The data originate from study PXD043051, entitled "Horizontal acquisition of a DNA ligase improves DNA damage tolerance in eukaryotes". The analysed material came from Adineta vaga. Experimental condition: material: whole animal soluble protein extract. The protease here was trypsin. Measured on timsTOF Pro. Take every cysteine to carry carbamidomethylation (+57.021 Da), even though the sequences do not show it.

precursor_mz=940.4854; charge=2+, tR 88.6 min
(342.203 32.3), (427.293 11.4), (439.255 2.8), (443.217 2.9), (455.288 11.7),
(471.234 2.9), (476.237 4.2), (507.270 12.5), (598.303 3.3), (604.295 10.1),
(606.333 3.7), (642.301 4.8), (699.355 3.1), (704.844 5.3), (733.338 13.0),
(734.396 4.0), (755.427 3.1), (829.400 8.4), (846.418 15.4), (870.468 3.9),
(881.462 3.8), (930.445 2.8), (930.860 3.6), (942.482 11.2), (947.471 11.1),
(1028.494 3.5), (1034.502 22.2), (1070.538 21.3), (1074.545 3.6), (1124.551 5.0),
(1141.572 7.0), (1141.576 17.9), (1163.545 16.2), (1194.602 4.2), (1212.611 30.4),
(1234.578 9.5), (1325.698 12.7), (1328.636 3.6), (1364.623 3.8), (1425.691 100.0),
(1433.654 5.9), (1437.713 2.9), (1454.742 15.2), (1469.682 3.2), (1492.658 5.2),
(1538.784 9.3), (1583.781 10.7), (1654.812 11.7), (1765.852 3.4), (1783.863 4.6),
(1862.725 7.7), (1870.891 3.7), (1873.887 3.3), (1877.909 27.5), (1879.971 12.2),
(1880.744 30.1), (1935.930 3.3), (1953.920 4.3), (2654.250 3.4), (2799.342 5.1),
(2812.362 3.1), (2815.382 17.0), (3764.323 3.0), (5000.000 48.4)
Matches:
* IIDIPGFNEFQVGQFR, 99%
Modifications: none
Molecular formula: C88H130N22O24
Monoisotopic mass: 1878.9628 Da
Precursor error: -3.5 ppm
Intensity explained: 32%
Protein: AIG1-like protein (B3G4J1)
Protein positions: 82-97
Residues the ladder does not order: I1-D3, G6-F7, G13-R16
What each peak is:
(342.203 32.3) <b3>, (427.293 11.4) <a4>, (439.255 2.8) <internal-IDIP>, (443.217 2.9) <?>, (455.288 11.7) <b4>,
(471.234 2.9) <?>, (476.237 4.2) <?>, (507.270 12.5) <y4>, (598.303 3.3) <?>, (604.295 10.1) <?>,
(606.333 3.7) <y5>, (642.301 4.8) <?>, (699.355 3.1) <?>, (704.844 5.3) <y12-NH3++>, (733.338 13.0) <?>,
(734.396 4.0) <y6>, (755.427 3.1) <?>, (829.400 8.4) <?>, (846.418 15.4) <?>, (870.468 3.9) <b8>,
(881.462 3.8) <y7>, (930.445 2.8) <?>, (930.860 3.6) <?>, (942.482 11.2) <?>, (947.471 11.1) <?>,
(1028.494 3.5) <?>, (1034.502 22.2) <?>, (1070.538 21.3) <?>, (1074.545 3.6) <?>, (1124.551 5.0) <y9>,
(1141.572 7.0) <?>, (1141.576 17.9) <?>, (1163.545 16.2) <?>, (1194.602 4.2) <?>, (1212.611 30.4) <?>,
(1234.578 9.5) <?>, (1325.698 12.7) <?>, (1328.636 3.6) <y11>, (1364.623 3.8) <?>, (1425.691 100.0) <y12>,
(1433.654 5.9) <?>, (1437.713 2.9) <?>, (1454.742 15.2) <?>, (1469.682 3.2) <?>, (1492.658 5.2) <?>,
(1538.784 9.3) <y13>, (1583.781 10.7) <?>, (1654.812 11.7) <?>, (1765.852 3.4) <?>, (1783.863 4.6) <?>,
(1862.725 7.7) <?>, (1870.891 3.7) <?>, (1873.887 3.3) <?>, (1877.909 27.5) <?>, (1879.971 12.2) <p>,
(1880.744 30.1) <?>, (1935.930 3.3) <?>, (1953.920 4.3) <?>, (2654.250 3.4) <?>, (2799.342 5.1) <?>,
(2812.362 3.1) <?>, (2815.382 17.0) <?>, (3764.323 3.0) <?>, (5000.000 48.4) <?>
Apparently also in the isolation window: AELEKEELQAALEEAESTLEQEEAK (3+, m/z 939.79): b4 443.217, y4 476.237, y5 604.295, y6 733.338, b7 829.400, y7 846.418, b8 942.482, y8 947.471, y9 1034.502, b9 1070.538, b10 1141.576, y10 1163.545, b11 1212.611, y11 1234.578, b12 1325.698, b13 1454.742, y13 1492.658, b14 1583.781, b15 1654.812, b16 1783.863, b17 1870.891